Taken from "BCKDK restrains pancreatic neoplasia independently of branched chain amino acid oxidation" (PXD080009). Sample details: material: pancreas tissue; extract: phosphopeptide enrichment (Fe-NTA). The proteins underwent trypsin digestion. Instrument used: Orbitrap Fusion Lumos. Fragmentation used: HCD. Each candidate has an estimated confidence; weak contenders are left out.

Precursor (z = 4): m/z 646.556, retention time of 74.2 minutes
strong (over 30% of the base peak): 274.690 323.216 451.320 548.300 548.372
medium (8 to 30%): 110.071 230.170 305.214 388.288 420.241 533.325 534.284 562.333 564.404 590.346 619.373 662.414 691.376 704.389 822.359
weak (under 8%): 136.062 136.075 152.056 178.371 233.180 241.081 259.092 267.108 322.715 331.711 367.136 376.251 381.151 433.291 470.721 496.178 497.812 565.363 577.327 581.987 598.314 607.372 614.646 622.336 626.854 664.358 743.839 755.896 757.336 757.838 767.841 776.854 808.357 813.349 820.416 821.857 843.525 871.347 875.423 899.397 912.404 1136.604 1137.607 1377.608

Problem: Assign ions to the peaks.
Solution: 451.320: y1, 548.372: y2, 274.690: y2 2+, 323.216: y3 2+, 843.525: y5, 420.241: b1, 533.325: b2, 590.346: b3, 704.389: b4, 757.336: b11-H3PO4 2+, 821.857: b12-H3PO4 2+, 267.108: int(HE), 367.136: int(DNH), 381.151: int(NHE), 496.178: int(DNHE), 110.071: Imm-H, 305.214: whole tag, 757.838: b11-H3PO4 2+ iso1, 822.359: b12-H3PO4 2+ iso1

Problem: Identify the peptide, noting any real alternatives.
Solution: (+304.21)-DLGNC(+57.02)S(+79.97)DVDNHEPTPPK(+304.21)
Confidence: near certain